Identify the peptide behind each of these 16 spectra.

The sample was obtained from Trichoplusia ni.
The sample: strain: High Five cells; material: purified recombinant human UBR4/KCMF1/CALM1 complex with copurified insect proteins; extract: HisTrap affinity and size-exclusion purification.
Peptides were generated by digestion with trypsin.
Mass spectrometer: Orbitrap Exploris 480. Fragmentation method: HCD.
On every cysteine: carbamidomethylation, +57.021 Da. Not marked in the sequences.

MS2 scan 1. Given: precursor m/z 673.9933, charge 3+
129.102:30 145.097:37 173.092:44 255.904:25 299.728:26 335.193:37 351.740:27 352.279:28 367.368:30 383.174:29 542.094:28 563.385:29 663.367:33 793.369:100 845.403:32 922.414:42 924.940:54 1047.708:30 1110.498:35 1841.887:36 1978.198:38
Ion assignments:
- y3 +TSK, 335.193
- y7, 793.369
- y8 +E, 922.414
- y10 +TS, 1110.498
- y15++, 845.403
- b2 +AT, 173.092
- y1-H2O, 129.102
- a2, 145.097
Likeliest peptide: ATTGPRQPTTSESQDQTSK, probability 0.90
Elemental formula: C80H134N26O35 | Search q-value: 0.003 | Protein match: S phase cyclin A-associated protein in the endoplasmic reticulum (LOC113499727, A0A7E5W649) | Location: 1277-1295 | Measured neutral mass: 2018.958 Da

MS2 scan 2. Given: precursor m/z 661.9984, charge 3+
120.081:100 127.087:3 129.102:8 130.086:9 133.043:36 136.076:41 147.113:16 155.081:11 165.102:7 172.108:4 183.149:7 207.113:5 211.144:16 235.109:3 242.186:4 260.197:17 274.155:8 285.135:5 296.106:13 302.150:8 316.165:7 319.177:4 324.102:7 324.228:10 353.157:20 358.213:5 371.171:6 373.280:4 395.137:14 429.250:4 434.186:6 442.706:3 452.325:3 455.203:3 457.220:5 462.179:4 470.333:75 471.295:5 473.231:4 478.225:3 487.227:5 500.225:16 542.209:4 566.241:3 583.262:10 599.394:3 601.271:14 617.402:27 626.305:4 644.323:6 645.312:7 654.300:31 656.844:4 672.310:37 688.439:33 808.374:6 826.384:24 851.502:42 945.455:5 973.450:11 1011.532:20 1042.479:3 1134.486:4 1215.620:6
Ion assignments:
- y1 +K, 147.113
- y2 +L, 260.197
- y3 +L, 373.280
- y4 +P, 470.333
- y5 +F, 617.402
- y6 +A, 688.439
- y7 +Y, 851.502
- y8 +C, 1011.532
- y10 +GF, 1215.620
- y11++ +P, 656.844
- b3 +TNH, 353.157
- b4 +F, 500.225
- b5 +T, 601.271
- b6 +A, 672.310
- b8 +PG, 826.384
- b9 +F, 973.450
- b9++, 487.227
- y1-H2O, 129.102
- y1-NH3, 130.086
- y2-H2O, 242.186
- y4-H2O, 452.325
- b5-H2O, 583.262
- b6-H2O, 654.300
- b8-H2O, 808.374
- b9-H2O++, 478.225
- a9, 945.455
- PG-CO internal, 127.087
- PG internal, 155.081
- PL-CO internal, 183.149
- YA-CO internal, 207.113
- PL internal, 211.144
- YA internal, 235.109
- HF internal, 285.135
- CY-CO internal, 296.106
- PGF internal, 302.150
- AFP internal, 316.165
- CY internal, 324.102
- PLL internal, 324.228
- FPL internal, 358.213
- CYA internal, 395.137
- AFPL internal, 429.250
- HFTA internal, 457.220
- PGFC internal, 462.179
- FPLL internal, 471.295
- FCYA internal, 542.209
- Imm-F, 120.081
- Imm-C(cam), 133.043
- Imm-Y, 136.076
Likeliest peptide: TNHFTAPGFCYAFPLLK, probability 0.99
Elemental formula: C95H134N22O23S | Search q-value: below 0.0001 | Protein match: EIF-2-alpha kinase activator GCN1 (LOC113504678, A0A7E5WRW0) | Location: 1040-1056 | Measured neutral mass: 1982.973 Da

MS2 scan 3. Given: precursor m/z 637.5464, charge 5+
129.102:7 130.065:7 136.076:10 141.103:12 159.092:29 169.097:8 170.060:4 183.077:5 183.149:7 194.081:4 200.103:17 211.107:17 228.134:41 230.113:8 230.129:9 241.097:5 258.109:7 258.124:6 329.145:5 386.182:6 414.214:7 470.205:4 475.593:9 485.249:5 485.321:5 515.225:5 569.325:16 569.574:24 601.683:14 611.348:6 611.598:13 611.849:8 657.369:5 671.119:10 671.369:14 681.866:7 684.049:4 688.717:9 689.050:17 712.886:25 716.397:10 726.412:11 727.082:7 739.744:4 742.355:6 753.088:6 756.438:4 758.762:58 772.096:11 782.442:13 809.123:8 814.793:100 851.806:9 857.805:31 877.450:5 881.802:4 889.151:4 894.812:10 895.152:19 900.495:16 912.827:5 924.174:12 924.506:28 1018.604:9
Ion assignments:
- y11++, 712.886
- y11+++, 475.593
- y17+++, 688.717
- y18+++ +I, 726.412
- y19+++ +P, 758.762
- y20+++ +A, 782.442
- y21+++ +P, 814.793
- y22+++ +E, 857.805
- y23+++ +Q, 900.495
- y24+++ +A, 924.174
- b2 +VQ, 228.134
- b3 +W, 414.214
- b4 +A, 485.249
- b6 +QE, 742.355
- y1-H2O, 129.102
- b2-NH3, 211.107
- PA-CO internal, 141.103
- PA internal, 169.097
- AQ internal, 200.103
- QE-CO internal, 230.113
- WA-CO internal, 230.129
- QE internal, 258.109
- WA internal, 258.124
- AQE internal, 329.145
- QWA internal, 386.182
- WAQE internal, 515.225
- Imm-Y, 136.076
- Imm-W, 159.092
- y17+++ isotope, 689.050
- y24+++ isotope, 924.506
Likeliest peptide: VQWAQEPAPIAIARLDGRDFEYLIRQK, probability 0.90
Elemental formula: C145H227N41O40 | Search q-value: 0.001 | Protein match: Forkhead box protein K1 (LOC113508737, A0A7E5X527) | Location: 29-55 | Measured neutral mass: 3182.696 Da

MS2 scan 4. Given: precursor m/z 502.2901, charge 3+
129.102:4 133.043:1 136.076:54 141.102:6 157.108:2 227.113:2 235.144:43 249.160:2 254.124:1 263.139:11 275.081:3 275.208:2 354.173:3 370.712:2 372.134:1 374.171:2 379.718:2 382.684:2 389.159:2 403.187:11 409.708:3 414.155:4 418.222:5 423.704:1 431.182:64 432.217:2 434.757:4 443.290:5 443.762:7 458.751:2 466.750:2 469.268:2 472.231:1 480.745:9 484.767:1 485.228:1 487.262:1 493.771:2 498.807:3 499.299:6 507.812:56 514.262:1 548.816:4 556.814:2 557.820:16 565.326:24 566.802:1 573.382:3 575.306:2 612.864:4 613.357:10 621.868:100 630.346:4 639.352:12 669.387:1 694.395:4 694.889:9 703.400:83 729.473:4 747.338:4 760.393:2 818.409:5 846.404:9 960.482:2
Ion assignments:
- y2 +KK, 275.208
- y5 +AAR, 573.382
- y7 +GV, 729.473
- y8++ +R, 443.290
- y9++ +E, 507.812
- y10++ +D, 565.326
- y11++ +L, 621.868
- y12++ +Y, 703.400
- y12+++, 469.268
- b2 +VY, 263.139
- b8++, 466.750
- y1-H2O, 129.102
- y9-H2O++, 498.807
- y9-NH3++, 499.299
- y10-NH3++, 556.814
- y11-H2O++, 612.864
- y11-NH3++, 613.357
- y12-H2O++, 694.395
- y12-NH3++, 694.889
- a2, 235.144
- LDER internal, 514.262
- Imm-Y, 136.076
Likeliest peptide: VYLDERGVAARKK, probability 0.99
Elemental formula: C66H113N21O19 | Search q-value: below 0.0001 | Protein match: Ankyrin repeat domain-containing protein 17 isoform X1 (LOC113496677, A0A7E5VUF2) | Location: 766-778 | Measured neutral mass: 1503.848 Da

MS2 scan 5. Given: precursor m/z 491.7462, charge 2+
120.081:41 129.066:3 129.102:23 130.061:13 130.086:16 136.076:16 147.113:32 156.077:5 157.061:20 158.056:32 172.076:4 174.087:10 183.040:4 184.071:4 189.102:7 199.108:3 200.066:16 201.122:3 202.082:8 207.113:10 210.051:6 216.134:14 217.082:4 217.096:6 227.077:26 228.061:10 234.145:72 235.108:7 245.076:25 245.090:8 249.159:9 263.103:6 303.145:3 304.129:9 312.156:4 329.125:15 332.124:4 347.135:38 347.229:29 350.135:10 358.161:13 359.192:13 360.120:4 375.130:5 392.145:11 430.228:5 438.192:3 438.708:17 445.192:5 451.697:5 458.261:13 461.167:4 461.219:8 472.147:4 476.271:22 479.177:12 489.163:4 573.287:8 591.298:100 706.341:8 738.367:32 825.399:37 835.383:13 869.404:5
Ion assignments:
- y1 +K, 147.113
- y3 +PD, 359.192
- y4 +A, 430.228
- y6 +FE, 706.341
- y7 +Y, 869.404
- y1-H2O, 129.102
- y1-NH3, 130.086
- a2, 249.159
- Imm-F, 120.081
- Imm-Y, 136.076
Likeliest peptide: IYFEAPDK, probability 0.98
Elemental formula: C47H67N9O14 | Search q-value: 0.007 | Protein match: PR domain zinc finger protein 5-like (LOC113505466, A0A7E5WT64) | Location: 334-341 | Measured neutral mass: 981.478 Da

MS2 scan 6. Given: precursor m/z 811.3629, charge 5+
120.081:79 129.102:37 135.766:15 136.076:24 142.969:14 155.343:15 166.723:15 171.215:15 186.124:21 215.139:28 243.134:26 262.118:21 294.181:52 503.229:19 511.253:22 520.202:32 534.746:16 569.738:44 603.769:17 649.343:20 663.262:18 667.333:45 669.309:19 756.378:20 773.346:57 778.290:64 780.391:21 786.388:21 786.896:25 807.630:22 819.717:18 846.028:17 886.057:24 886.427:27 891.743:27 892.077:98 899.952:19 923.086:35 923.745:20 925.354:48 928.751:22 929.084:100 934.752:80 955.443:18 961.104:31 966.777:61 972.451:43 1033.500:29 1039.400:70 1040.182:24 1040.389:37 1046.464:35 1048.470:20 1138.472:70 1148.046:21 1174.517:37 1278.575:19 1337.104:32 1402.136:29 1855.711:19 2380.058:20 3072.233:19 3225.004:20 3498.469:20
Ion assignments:
- y2 +FK, 294.181
- y13++, 786.388
- y15++ +NL, 899.952
- y20+++, 819.717
- y22++ +TD, 1337.104
- y22+++, 891.743
- y23+++ +E, 934.752
- y24+++ +I, 972.451
- b4, 503.229
- b5 +C, 663.262
- b6 +D, 778.290
- b7 +F, 925.354
- b8 +N, 1039.400
- b8++, 520.202
- b9 +V, 1138.472
- b9++, 569.738
- y1-H2O, 129.102
- b25-NH3, 3072.233
- Imm-F, 120.081
- Imm-Y, 136.076
- y13++ isotope, 786.896
Likeliest peptide: KCDVCDFNVIETDYNDHENLHNNNQAIQRSDFK, probability 0.90
Elemental formula: C169H254N52O61S2 | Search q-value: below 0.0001 | Protein match: Zinc finger protein 521-like (LOC113508877, A0A7E5X3M9) | Location: 664-696 | Measured neutral mass: 4051.778 Da

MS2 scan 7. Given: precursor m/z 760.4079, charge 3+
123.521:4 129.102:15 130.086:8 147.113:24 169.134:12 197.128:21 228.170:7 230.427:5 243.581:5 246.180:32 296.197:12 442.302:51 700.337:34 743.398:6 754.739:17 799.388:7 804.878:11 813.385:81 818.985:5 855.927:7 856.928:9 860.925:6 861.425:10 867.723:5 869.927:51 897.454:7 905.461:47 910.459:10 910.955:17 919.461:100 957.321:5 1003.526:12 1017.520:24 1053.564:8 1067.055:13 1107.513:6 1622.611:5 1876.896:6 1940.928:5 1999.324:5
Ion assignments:
- y1 +K, 147.113
- y2 +V, 246.180
- y4 +PV, 442.302
- y14++, 743.398
- b12++, 700.337
- b14++ +PE, 813.385
- b15++ +L, 869.927
- b16++ +V, 919.461
- b18++ +PV, 1017.520
- b19++ +V, 1067.055
- y1-H2O, 129.102
- y1-NH3, 130.086
- y2-H2O, 228.170
- b7-NH3, 905.461
- b14-NH3++, 804.878
- b15-H2O++, 860.925
- b16-H2O++, 910.459
- b16-NH3++, 910.955
- p-NH3+++, 754.739
- VP-CO internal, 169.134
- VP internal, 197.128
- VPV internal, 296.197
- b15-H2O++ isotope, 861.425
Likeliest peptide: QPRQRQQSSSSEPELVPVVK, probability 0.90
Elemental formula: C96H163N31O33 | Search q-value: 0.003 | Protein match: Cyclin-T-like (LOC113504303, A0A7E5WQB7) | Location: 553-572 | Measured neutral mass: 2278.202 Da

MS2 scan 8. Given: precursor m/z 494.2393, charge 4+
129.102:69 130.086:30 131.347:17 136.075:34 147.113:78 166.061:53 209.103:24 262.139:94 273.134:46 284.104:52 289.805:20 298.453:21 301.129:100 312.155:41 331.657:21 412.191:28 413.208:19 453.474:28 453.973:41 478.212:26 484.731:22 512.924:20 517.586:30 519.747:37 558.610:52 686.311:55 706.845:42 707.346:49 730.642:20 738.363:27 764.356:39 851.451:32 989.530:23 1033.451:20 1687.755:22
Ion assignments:
- y1 +K, 147.113
- y2 +D, 262.139
- y4 +TD, 478.212
- y6 +AH, 686.311
- y7++ +H, 412.191
- y15+++, 512.924
- y16+++ +H, 558.610
- y17++++ +H, 453.474
- b2 +YH, 301.129
- b10++, 519.747
- y1-H2O, 129.102
- y1-NH3, 130.086
- a2, 273.134
- HA internal, 209.103
- Imm-Y, 136.075
Likeliest peptide: YHHGRSSAAALHAHTDDK, probability 0.90
Elemental formula: C83H124N30O27 | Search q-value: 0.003 | Protein match: [histone H3]-lysine(4) N-trimethyltransferase (LOC113503142, A0A7E5WK94) | Location: 1335-1352 | Measured neutral mass: 1972.928 Da

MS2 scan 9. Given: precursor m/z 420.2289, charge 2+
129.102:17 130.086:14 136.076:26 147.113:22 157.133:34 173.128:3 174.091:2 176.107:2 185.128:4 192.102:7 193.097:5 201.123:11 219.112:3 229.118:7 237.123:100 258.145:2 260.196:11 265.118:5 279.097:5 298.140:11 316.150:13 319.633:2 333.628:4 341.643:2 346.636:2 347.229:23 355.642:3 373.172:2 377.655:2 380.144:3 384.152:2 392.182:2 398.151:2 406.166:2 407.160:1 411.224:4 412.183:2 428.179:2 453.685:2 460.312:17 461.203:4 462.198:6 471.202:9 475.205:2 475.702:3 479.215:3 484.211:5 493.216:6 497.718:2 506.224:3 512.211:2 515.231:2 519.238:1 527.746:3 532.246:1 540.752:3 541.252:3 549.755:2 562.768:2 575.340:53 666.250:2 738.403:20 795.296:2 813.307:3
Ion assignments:
- y1 +K, 147.113
- y2 +L, 260.196
- y3 +S, 347.229
- y4 +I, 460.312
- y5 +D, 575.340
- y6 +Y, 738.403
- b2 +TY, 265.118
- b3 +D, 380.144
- y1-H2O, 129.102
- y1-NH3, 130.086
- a2, 237.123
- p-H2O++, 411.224
- IS-CO internal, 173.128
- IS internal, 201.123
- DI internal, 229.118
- YD internal, 279.097
- DIS-H2O internal, 298.140
- DIS internal, 316.150
- YDI internal, 392.182
- YDIS internal, 479.215
- Imm-Y, 136.076
Likeliest peptide: TYDISLK, probability 0.99
Elemental formula: C38H62N8O13 | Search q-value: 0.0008 | Protein match: Retinoblastoma-binding protein 5 homolog isoform X1 (LOC113497260, A0A7E5VW76) | Location: 447-453 | Measured neutral mass: 838.443 Da

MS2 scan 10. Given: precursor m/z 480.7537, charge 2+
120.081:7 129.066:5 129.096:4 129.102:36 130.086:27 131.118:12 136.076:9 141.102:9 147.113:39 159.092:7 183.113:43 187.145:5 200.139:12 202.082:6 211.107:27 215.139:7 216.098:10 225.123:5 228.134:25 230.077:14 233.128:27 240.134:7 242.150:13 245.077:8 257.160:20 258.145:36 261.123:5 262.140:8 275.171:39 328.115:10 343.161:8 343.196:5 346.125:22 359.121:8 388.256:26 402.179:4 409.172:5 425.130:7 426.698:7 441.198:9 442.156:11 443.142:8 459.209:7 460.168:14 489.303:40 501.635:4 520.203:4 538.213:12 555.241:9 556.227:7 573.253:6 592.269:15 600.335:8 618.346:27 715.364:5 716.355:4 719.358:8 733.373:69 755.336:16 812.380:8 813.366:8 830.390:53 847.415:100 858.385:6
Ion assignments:
- y1 +K, 147.113
- y2 +Q, 275.171
- y3 +L, 388.256
- y4 +T, 489.303
- y5 +E, 618.346
- y6 +D, 733.373
- y7 +N, 847.415
- b2 +LN, 228.134
- b3 +D, 343.161
- b5 +ET, 573.253
- y1-H2O, 129.102
- y1-NH3, 130.086
- y2-H2O, 257.160
- y2-NH3, 258.145
- y5-H2O, 600.335
- y6-H2O, 715.364
- y7-NH3, 830.390
- b2-NH3, 211.107
- b5-H2O, 555.241
- b5-NH3, 556.227
- a2, 200.139
- TL-CO internal, 187.145
- ND-CO internal, 202.082
- TL internal, 215.139
- ND internal, 230.077
- LQ internal, 242.150
- DE internal, 245.077
- DET-H2O internal, 328.115
- TLQ internal, 343.196
- DET internal, 346.125
- NDE internal, 359.121
- DETL internal, 459.209
- NDET internal, 460.168
Likeliest peptide: LNDETLQK, probability 0.99
Elemental formula: C40H69N11O16 | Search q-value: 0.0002 | Protein match: Rac GTPase-activating protein 1-like (LOC113498709, A0A7E5W1X3) | Location: 124-131 | Measured neutral mass: 959.493 Da

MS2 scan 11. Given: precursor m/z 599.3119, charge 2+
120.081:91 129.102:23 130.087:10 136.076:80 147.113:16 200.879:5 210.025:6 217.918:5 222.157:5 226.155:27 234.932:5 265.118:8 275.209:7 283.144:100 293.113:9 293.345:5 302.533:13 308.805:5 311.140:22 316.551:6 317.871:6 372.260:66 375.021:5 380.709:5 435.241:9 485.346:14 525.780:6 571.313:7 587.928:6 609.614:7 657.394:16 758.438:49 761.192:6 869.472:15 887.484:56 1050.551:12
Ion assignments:
- y1 +K, 147.113
- y2 +K, 275.209
- y3 +P, 372.260
- y4 +I, 485.346
- y6 +GD, 657.394
- y7 +T, 758.438
- y8 +E, 887.484
- y9 +Y, 1050.551
- y9++, 525.780
- b2 +FY, 311.140
- y1-H2O, 129.102
- y1-NH3, 130.087
- y8-H2O, 869.472
- y8-H2O++, 435.241
- a2, 283.144
- PK internal, 226.155
- YE-CO internal, 265.118
- YE internal, 293.113
- Imm-F, 120.081
- Imm-Y, 136.076
Likeliest peptide: FYETGDIPKK, probability 0.99
Elemental formula: C56H84N12O17 | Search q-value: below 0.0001 | Protein match: Nucleolar protein 56 (LOC113494788, A0A7E5VL44) | Location: 409-418 | Measured neutral mass: 1196.609 Da

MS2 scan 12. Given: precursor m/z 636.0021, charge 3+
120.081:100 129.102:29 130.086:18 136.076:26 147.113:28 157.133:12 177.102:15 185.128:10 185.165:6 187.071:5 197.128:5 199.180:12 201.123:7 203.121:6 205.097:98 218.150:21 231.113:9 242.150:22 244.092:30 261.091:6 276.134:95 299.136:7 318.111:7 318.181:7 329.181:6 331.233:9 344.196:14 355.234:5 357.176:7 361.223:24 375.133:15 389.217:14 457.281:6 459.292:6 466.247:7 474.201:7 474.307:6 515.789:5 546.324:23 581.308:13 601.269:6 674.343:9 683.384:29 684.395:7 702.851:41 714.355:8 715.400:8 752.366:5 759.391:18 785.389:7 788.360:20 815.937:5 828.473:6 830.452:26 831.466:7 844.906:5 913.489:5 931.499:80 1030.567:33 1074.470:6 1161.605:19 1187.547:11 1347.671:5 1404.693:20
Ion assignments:
- y1 +K, 147.113
- y2 +A, 218.150
- y3 +L, 331.233
- y4 +Q, 459.292
- y5 +S, 546.324
- y6 +H, 683.384
- y7 +F, 830.452
- y8 +T, 931.499
- y9 +V, 1030.567
- y9++, 515.789
- y10 +M, 1161.605
- y10++, 581.308
- y12 +GE, 1347.671
- y12++, 674.343
- y13 +G, 1404.693
- y13++, 702.851
- y14++ +L, 759.391
- y15++ +L, 815.937
- b2 +FG, 205.097
- b3 +A, 276.134
- b4 +L, 389.217
- y1-H2O, 129.102
- y1-NH3, 130.086
- y2-NH3, 201.123
- y8-H2O, 913.489
- a2, 177.102
- a4, 361.223
- AL-CO internal, 157.133
- AL internal, 185.128
- GE internal, 187.071
- QL internal, 242.150
- GGE internal, 244.092
- EM internal, 261.091
- GEM internal, 318.111
- SQL internal, 329.181
- GALL internal, 355.234
- LGGE internal, 357.176
- GGEM internal, 375.133
- Imm-F, 120.081
Likeliest peptide: FGALLGGEMVTFHSQLAK, probability 0.99
Elemental formula: C87H136N22O24S | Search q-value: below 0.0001 | Protein match: Dynein heavy chain, cytoplasmic (LOC113503403, A0A7E5WLB6) | Location: 1124-1141 | Measured neutral mass: 1904.984 Da

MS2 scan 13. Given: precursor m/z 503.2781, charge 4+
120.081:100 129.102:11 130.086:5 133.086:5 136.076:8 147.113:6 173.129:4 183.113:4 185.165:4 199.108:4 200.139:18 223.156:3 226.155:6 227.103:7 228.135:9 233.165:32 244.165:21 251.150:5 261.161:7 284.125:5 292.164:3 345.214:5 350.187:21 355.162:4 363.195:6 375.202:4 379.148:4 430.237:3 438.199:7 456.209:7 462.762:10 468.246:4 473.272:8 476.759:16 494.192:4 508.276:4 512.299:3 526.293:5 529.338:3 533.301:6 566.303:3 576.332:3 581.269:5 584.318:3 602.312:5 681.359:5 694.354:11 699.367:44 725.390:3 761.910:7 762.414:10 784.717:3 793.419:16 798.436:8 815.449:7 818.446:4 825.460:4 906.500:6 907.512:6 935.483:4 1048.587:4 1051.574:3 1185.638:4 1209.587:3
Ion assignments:
- y1 +K, 147.113
- y2 +P, 244.165
- y3 +T, 345.214
- y5 +GA, 473.272
- y6 +E, 602.312
- y7 +P, 699.367
- y7++, 350.187
- y8 +V, 798.436
- y9++ +H, 468.246
- y10 +L, 1048.587
- y11 +H, 1185.638
- y14++ +SHL, 761.910
- y14+++, 508.276
- y15++ +I, 818.446
- b2 +FL, 261.161
- b3 +N, 375.202
- b7, 825.460
- y1-H2O, 129.102
- y1-NH3, 130.086
- y2-H2O, 226.155
- y5-H2O++, 228.135
- y7-H2O, 681.359
- y11-H2O++, 584.318
- a2, 233.165
- TP internal, 199.108
- HL-CO internal, 223.156
- PE internal, 227.103
- HL internal, 251.150
- PEG internal, 284.125
- PEGA internal, 355.162
- PEGAT internal, 456.209
- Imm-F, 120.081
- y14++ isotope, 762.414
Likeliest peptide: FLNISHLHLHVPEGATPK, probability 0.99
Elemental formula: C93H144N26O24 | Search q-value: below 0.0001 | Protein match: Lon protease homolog, mitochondrial (LOC113493795, A0A7E5VH18) | Location: 836-853 | Measured neutral mass: 2009.083 Da

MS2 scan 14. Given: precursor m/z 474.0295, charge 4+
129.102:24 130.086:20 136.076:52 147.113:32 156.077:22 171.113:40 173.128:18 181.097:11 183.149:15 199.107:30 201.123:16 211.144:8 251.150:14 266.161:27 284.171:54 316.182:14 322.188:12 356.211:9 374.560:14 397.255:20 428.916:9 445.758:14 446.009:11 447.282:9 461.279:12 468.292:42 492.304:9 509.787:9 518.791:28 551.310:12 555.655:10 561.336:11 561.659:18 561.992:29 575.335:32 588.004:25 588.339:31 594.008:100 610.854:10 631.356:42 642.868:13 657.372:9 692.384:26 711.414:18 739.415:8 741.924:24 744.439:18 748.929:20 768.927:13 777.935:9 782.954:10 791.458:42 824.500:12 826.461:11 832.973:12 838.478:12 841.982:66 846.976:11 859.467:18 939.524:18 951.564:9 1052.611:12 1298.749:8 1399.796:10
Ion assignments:
- y1 +K, 147.113
- y2 +H, 284.171
- y3 +L, 397.255
- y4 +A, 468.292
- y5 +Y, 631.356
- y5++, 316.182
- y6 +L, 744.439
- y7 +D, 859.467
- y12++, 741.924
- y13++ +V, 791.458
- y14++ +T, 841.982
- y14+++, 561.659
- y15+++ +P, 594.008
- y15++++, 445.758
- b2 +IP, 211.144
- b7, 824.500
- b8++ +P, 461.279
- b10++ +LD, 575.335
- b13++ +LYA, 748.929
- y1-H2O, 129.102
- y1-NH3, 130.086
- y2-H2O, 266.161
- y14-H2O++, 832.973
- a2, 183.149
- PT-CO internal, 171.113
- TV-CO internal, 173.128
- PT-H2O internal, 181.097
- PT internal, 199.107
- TV internal, 201.123
- LH internal, 251.150
- ALH internal, 322.188
- PTVERK internal, 711.414
- Imm-Y, 136.076
- y15++++ isotope, 446.009
- y14+++ isotope, 561.992
Likeliest peptide: IPTVERKPLDLYALHK, probability 0.99
Elemental formula: C88H145N23O23 | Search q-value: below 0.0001 | Measured neutral mass: 1892.089 Da

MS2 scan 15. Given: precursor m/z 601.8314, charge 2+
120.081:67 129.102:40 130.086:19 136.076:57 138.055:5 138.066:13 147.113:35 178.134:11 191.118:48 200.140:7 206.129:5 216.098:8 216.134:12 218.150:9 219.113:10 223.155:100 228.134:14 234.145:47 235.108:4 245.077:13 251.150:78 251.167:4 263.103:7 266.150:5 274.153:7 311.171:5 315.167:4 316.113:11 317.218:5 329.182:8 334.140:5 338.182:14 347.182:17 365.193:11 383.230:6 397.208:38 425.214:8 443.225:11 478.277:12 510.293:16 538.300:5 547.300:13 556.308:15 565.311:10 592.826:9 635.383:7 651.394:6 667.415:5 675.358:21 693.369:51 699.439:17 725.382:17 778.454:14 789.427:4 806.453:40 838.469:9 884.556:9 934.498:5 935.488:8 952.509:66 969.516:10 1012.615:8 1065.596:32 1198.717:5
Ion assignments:
- y1 +K, 147.113
- y2 +S, 234.145
- y3 +Y, 397.208
- y4 +I, 510.293
- y6 +SQ, 725.382
- y7 +L, 838.469
- y8 +N, 952.509
- y9 +L, 1065.596
- b2 +HL, 251.150
- b3 +N, 365.193
- b4 +L, 478.277
- b5 +S, 565.311
- b6 +Q, 693.369
- b7 +I, 806.453
- b8 +Y, 969.516
- y1-H2O, 129.102
- y1-NH3, 130.086
- y2-H2O, 216.134
- y8-H2O, 934.498
- y8-NH3, 935.488
- b5-H2O, 547.300
- b5-H2O++, 274.153
- b6-H2O, 675.358
- b6-H2O++, 338.182
- b7-NH3, 789.427
- a2, 223.155
- a7, 778.454
- p-H2O++, 592.826
- LN-CO internal, 200.140
- SQ internal, 216.098
- LN internal, 228.134
- LSQ-H2O internal, 311.171
- NLS internal, 315.167
- LSQ internal, 329.182
- NLSQ internal, 443.225
- Imm-Y, 136.076
Likeliest peptide: HLNLSQIYSK, probability 0.99
Elemental formula: C54H87N15O16 | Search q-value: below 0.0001 | Protein match: BRCA2-interacting transcriptional repressor EMSY (LOC113493186, A0A7E5VEX5) | Location: 219-228 | Measured neutral mass: 1201.648 Da

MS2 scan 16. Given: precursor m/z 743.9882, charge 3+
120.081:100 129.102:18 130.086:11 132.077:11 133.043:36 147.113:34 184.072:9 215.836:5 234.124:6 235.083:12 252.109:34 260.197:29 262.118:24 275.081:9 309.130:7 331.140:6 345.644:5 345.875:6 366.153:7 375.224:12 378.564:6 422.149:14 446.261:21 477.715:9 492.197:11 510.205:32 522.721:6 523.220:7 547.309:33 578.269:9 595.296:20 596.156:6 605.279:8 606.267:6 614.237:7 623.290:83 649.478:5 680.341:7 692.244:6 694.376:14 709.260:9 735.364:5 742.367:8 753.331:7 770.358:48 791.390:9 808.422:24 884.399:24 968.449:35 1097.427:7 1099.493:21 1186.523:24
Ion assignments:
- y1 +K, 147.113
- y2 +I, 260.197
- y3 +D, 375.224
- y4 +A, 446.261
- y5 +T, 547.309
- y6 +F, 694.376
- y7 +N, 808.422
- y8 +C, 968.449
- y9 +M, 1099.493
- y10 +S, 1186.523
- b2 +NH, 252.109
- b3 +G, 309.130
- b4 +G, 366.153
- b6 +SG, 510.205
- b7 +I, 623.290
- b8 +F, 770.358
- b9 +N, 884.399
- b10++ +C, 522.721
- y1-H2O, 129.102
- y1-NH3, 130.086
- y7-NH3, 791.390
- b2-NH3, 235.083
- b6-H2O, 492.197
- b7-H2O, 605.279
- b7-NH3, 606.267
- b8-NH3, 753.331
- a7, 595.296
- a8, 742.367
- FN-CO internal, 234.124
- FN internal, 262.118
- NC internal, 275.081
- FNC internal, 422.149
- Imm-F, 120.081
- Imm-C(cam), 133.043
- b10++ isotope, 523.220
Likeliest peptide: NHGGSGIFNCSMCNFTADIK, probability 0.99
Elemental formula: C92H140N28O31S3 | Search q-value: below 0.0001 | Protein match: Zinc finger protein 91-like isoform X1 (LOC113500940, A0A7E5WAF0) | Location: 236-255 | Measured neutral mass: 2228.943 Da